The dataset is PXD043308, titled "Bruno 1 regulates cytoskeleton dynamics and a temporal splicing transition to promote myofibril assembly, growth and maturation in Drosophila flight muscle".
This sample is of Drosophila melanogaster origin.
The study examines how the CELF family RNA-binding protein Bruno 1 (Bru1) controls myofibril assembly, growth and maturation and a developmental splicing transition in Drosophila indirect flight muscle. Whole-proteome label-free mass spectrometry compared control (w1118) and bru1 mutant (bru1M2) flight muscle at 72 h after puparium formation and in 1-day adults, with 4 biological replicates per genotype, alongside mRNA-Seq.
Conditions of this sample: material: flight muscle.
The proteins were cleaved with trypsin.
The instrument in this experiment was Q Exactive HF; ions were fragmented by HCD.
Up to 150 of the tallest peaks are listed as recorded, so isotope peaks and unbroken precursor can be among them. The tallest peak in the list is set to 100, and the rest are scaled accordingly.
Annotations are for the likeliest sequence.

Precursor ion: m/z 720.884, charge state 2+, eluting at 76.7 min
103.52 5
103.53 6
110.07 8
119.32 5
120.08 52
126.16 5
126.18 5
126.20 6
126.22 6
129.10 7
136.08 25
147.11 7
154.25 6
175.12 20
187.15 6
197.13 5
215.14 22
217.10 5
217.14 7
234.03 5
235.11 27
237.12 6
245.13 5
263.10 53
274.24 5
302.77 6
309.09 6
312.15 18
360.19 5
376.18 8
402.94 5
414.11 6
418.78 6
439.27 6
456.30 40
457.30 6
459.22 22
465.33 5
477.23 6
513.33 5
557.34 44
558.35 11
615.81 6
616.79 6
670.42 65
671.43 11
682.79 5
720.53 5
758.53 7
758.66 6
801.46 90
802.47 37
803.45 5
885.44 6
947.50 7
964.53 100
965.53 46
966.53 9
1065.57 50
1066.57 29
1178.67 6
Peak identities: 175.12 -> y1 +R, 456.30 -> y4 +PLA, 557.34 -> y5 +T, 670.42 -> y6 +L, 801.46 -> y7 +M, 964.53 -> y8 +Y, 1065.57 -> y9 +T, 1178.67 -> y10 +L, 263.10 -> b2 +FD, 376.18 -> b3 +L, 477.23 -> b4 +T, 439.27 -> y4-NH3, 947.50 -> y8-NH3, 459.22 -> b4-H2O, 235.11 -> a2, 187.15 -> internal LT-CO, 197.13 -> internal LT-H2O, 215.14 -> internal LT, 217.14 -> internal ML-CO, 245.13 -> internal ML, 120.08 -> immonium F, 136.08 -> immonium Y, 457.30 -> y4 M+1, 671.43 -> y6 M+1, 802.47 -> y7 M+1, 965.53 -> y8 M+1, 1066.57 -> y9 M+1
Sequence: FDLTYMLTPLAR 99%
Modifications: none
Formula: C67H105N15O18S
Calculated mass: 1439.7483 Da
Matched intensity: 79%
Cleavages seen: 8 of 11
Organism: Drosophila melanogaster
Order taken from the database: F1-D2, P9-A11